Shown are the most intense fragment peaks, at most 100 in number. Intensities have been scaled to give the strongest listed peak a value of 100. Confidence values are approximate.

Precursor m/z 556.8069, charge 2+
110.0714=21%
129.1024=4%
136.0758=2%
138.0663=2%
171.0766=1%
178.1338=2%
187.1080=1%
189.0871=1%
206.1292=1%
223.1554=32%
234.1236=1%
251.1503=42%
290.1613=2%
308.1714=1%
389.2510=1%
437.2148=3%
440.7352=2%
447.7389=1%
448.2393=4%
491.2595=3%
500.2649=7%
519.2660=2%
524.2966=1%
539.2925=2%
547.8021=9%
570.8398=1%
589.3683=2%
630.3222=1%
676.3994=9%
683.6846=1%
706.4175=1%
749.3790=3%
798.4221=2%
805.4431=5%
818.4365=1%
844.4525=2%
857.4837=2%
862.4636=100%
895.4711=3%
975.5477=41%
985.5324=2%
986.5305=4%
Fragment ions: imm. H = 110.0714, internal ST-18 = 171.0766, internal ST = 189.0871, a2 = 223.1554, b2 = 251.1503, b3-18 = 290.1613, b3 = 308.1714, y3 = 389.2510, b4 = 437.2148, b8^2 = 440.7352, b9^2 = 491.2595, parent-18^2 = 547.8021, y5 = 589.3683, y6 = 676.3994, y7 = 805.4431, y8-18 = 844.4525, y8 = 862.4636, y9 = 975.5477
Top hit: HLGESTVRTI (confident)
Elemental formula: C47H81N15O16
Error: +0.6 ppm
Explained intensity: 84%
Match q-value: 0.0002
Protein match: ATP synthase F(1) complex subunit beta, mitochondrial (ATP5F1B, P06576)
Position in protein: 102-111
Taxon: Homo sapiens
Measured neutral mass: 1111.599 Da
Order not shown by the fragments: T6-V7

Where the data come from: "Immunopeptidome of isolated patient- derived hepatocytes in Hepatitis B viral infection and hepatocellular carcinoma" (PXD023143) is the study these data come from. Biological source: Homo sapiens. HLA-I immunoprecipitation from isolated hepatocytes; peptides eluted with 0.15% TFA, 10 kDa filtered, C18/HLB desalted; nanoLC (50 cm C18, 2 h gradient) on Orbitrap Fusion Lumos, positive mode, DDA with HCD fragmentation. Recorded for this sample: extract: HLA-I bound peptides (immunoprecipitation). Protease treatment was omitted before the peptides were measured. Mass spectrometer Orbitrap Fusion Lumos, fragmentation HCD.